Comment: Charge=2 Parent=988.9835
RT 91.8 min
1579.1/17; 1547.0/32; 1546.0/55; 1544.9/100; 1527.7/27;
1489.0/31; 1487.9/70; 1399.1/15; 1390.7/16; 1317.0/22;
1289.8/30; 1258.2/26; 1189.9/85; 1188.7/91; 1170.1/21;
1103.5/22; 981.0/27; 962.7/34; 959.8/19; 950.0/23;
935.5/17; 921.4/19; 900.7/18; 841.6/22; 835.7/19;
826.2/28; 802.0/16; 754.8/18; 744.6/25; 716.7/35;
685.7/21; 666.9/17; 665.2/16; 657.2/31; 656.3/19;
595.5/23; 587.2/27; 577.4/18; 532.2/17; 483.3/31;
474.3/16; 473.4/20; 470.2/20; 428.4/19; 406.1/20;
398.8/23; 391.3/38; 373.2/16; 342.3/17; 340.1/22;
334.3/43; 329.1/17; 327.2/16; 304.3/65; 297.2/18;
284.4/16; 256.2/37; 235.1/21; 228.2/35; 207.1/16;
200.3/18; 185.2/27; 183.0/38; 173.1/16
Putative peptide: VAYVGPTTPEMDALIDER (99%)
Modified residues: none; Bonds covered: 9 of 17; Precursor neutral mass: 1975.952 Da
Explained peaks:
* 304.3 = y2
* 716.7 = y6
* 962.7 = y8
* 1188.7 = y10
* 1289.8 = y11
* 1390.7 = y12
* 1487.9 = y13
* 744.6 = y13^2+
* 1544.9 = y14
* 334.3 = b3
* 1189.9 = y10 isotope
* 1489.0 = y13 isotope
* 1546.0 = y14 isotope

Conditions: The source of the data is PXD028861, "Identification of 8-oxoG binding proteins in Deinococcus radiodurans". The specimen is from Deinococcus radiodurans R1 = ATCC 13939 = DSM 20539. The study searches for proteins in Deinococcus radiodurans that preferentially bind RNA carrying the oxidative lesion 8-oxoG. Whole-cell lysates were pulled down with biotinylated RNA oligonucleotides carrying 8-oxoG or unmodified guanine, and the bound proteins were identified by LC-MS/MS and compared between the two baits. The sample: strain: R1 (ATCC 13939); material: whole-cell lysate; genotype: wild type; treatment: 8-oxoG-modified RNA bait; medium: TGY; time: harvested at OD600 0.8; extract: RNA affinity pull-down eluate. Proteins were proteolysed with trypsin. The peptide ions were fragmented by HCD. Fragment m/z values are accurate only to about 0.5.